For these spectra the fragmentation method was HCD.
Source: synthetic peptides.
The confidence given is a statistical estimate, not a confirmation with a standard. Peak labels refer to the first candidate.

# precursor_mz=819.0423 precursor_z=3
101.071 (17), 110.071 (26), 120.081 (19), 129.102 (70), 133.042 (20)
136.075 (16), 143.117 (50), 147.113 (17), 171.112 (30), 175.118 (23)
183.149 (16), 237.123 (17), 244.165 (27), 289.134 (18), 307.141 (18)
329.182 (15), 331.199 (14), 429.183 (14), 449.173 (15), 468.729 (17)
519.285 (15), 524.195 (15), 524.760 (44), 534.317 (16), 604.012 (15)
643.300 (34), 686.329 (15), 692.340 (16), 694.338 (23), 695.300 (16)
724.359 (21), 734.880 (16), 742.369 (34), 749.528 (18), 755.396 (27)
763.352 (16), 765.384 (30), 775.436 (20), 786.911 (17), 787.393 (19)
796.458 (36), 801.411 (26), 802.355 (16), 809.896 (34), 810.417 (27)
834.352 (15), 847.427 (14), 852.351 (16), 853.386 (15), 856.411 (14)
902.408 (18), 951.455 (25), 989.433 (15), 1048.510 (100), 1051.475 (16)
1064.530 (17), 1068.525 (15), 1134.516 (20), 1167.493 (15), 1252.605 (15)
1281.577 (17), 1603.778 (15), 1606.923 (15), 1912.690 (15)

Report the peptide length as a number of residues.
Number of residues: 21.

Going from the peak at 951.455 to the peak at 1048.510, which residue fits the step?
The separation is 97.055, consistent with proline (P) at residue mass 97.053.

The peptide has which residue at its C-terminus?
Lysine, K.

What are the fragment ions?
101.071 is imm. Q; 110.071 is imm. H; 129.102 is y1-H2O; 133.042 is imm. C(cam); 143.117 is a2; 147.113 is y1; 171.112 is b2; 289.134 is y2-H2O; 307.141 is y2; 329.182 is b4; 524.195 is internal PEHC[Carbamidomethyl]; 524.760 is y8^2; 534.317 is y4; 643.300 is internal PWAC[Carbamidomethyl]K; 692.340 is b7; 694.338 is y5; 695.300 is b13-H2O^2; 742.369 is internal PWAC[Carbamidomethyl]KV; 765.384 is y6; 834.352 is b8-H2O; 852.351 is b8; 951.455 is y7; 1048.510 is y8; 1134.516 is b11; 1603.778 is y13

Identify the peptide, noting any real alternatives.
GLGTPEHC[Carbamidomethyl]PGQC[Carbamidomethyl]LPWAC[Carbamidomethyl]KVC[Carbamidomethyl]K (confidence 0.99)

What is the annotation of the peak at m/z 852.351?
m/z 852.351 is assigned as b8, that is, the first 8 residues (GLGTPEHC), charge 1+.

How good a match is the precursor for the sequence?
The error is -0.6 ppm relative to the theoretical m/z of 819.0428.

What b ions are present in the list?
b2, b4, b7, b8 and b11.